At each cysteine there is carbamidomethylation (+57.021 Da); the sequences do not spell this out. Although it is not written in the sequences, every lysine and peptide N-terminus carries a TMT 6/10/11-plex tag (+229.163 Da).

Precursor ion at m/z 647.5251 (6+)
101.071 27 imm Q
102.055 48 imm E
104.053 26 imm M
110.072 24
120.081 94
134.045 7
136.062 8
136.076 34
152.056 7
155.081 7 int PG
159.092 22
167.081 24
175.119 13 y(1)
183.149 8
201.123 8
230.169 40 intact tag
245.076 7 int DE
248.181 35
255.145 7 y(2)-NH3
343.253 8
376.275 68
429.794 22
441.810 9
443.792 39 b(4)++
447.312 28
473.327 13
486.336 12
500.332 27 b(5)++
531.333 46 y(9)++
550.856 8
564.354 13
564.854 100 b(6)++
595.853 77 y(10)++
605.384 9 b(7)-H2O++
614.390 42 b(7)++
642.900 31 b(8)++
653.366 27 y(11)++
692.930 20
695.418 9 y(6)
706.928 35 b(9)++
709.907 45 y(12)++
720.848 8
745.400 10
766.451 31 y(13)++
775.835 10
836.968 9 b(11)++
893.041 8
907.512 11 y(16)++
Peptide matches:
1) KIGELEVGQMENIS[+79.9663]PGQIIDEPIRPVNIPR, probability 0.99
Modified residues: phosphorylation on S14; Formula: C162[13C]8H286N43[15N]2O53PS; Explained intensity: 58%; Bond coverage: 15 of 29; Organism: Mus musculus; Neutral mass: 3879.107 Da

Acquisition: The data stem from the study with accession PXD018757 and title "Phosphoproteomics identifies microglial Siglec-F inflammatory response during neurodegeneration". Species: Mus musculus. Recorded for this sample: method: TMT labelled, phosphopeptide enrichment, LC-MS/MS. Proteins were subjected to digestion with trypsin. MS2 fragmentation method: HCD.